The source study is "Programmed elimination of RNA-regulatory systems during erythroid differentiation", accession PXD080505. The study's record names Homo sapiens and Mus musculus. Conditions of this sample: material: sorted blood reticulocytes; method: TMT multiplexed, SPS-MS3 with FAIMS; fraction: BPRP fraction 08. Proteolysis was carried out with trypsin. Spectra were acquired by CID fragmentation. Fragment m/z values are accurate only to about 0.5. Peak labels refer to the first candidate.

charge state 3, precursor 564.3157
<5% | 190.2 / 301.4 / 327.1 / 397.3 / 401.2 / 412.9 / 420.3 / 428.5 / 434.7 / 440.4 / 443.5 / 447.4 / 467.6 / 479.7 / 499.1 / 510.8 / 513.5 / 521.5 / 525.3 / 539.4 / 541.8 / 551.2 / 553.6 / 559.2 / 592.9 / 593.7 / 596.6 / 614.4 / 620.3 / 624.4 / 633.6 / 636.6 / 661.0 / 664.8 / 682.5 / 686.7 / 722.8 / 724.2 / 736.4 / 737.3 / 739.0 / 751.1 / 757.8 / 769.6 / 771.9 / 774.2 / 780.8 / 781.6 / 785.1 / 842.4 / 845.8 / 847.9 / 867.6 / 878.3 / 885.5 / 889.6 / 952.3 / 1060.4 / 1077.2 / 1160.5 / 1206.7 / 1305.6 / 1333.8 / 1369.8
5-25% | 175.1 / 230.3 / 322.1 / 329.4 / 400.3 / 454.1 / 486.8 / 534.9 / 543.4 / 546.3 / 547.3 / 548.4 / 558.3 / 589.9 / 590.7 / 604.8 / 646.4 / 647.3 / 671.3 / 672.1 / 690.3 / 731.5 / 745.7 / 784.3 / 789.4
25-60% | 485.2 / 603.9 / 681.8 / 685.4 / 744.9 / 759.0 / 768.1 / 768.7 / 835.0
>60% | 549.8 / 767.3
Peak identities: y1 +R 175.1, y3 +YF 485.2, y7^2 454.1, y9^2 +GL 539.4, y10^2 +T 589.9, y11^2 +L 646.4, y12^2 +A 681.8, b2 +[TMT6plex]-VA 400.3, b3 +L 513.5, b4 +T 614.4, b5 +G 671.3, b6 +L 784.3, b7 +T 885.5, b10 +VAE[Cation:Na] 1206.7, b10^2 603.9, b11 +Y 1369.8, b11^2 685.4, b12^2 +F 759.0, y5-NH3 690.3, parent-H2O^3 558.3, b2 M+1 401.2
Sequence: [TMT6plex]-VALTGLTVAEYFR with a sodium ion in place of a proton (+21.982 Da) (unlocalised)
Probability correct: 90%